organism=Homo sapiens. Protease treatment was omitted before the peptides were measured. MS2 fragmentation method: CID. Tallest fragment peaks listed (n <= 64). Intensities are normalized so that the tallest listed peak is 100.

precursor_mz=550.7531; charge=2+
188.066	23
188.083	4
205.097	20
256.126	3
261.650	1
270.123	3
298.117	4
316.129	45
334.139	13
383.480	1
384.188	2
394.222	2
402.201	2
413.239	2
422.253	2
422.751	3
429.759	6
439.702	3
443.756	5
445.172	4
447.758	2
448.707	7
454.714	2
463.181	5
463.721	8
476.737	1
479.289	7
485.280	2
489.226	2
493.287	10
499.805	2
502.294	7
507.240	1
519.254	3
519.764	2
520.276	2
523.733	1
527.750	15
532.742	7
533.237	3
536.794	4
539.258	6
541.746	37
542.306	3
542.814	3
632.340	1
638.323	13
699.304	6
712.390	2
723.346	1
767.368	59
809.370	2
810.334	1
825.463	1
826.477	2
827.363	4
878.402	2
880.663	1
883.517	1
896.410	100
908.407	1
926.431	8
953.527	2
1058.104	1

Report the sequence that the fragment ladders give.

With m/z 550.7531 and charge 2+, the precursor has a neutral mass of 1099.492 Da.

y series, read from the C-terminus, starting from water plus a proton (19.018):
y1 205.097: +186.079 = W
y2 334.139: +129.042 = E
y3 463.181: +129.042 = E
y5 699.304: +236.123 = possibly H + V
y6 827.363: +128.059 = Q
y7 926.431: +99.068 = V
From the end of the y ladder to the whole peptide (MH+): 174.07 = a gap consistent with S + S

With a proton (1.007) as the starting point, the b ladder from the N-terminus reads:
b 402.201: +401.194 = an open gap
b 539.258: +137.057 = H
b 638.323: +99.065 = V
b 767.368: +129.045 = E
b 896.410: +129.042 = E
(MH+ - H2O) less the final b ion: 186.08 = W

What the steps support is <gap 174.07>VQHVEEW; they leave the rest open.

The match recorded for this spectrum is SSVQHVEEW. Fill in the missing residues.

The gap of 174.07 is SS, calculated 174.064.
The peptide's calculated mass is 1099.493 Da.

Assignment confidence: 0.99
Peak assignments: y1 at 205.097; b3-H2O at 256.126; y2-H2O at 316.129; y2 at 334.139; b7(2+) at 384.188; b4 at 402.201; b8-H2O(2+) at 439.702; y3-H2O at 445.172; b8(2+) at 448.707; y7-H2O(2+) at 454.714; y3 at 463.181; y7(2+) at 463.721; y8(2+) at 507.240; b5 at 539.258; p-H2O(2+) at 541.746; b6 at 638.323; y5 at 699.304; b7 at 767.368; y6-H2O at 809.370; y6-NH3 at 810.334; y6 at 827.363; b8-H2O at 878.402; b8 at 896.410; y7 at 926.431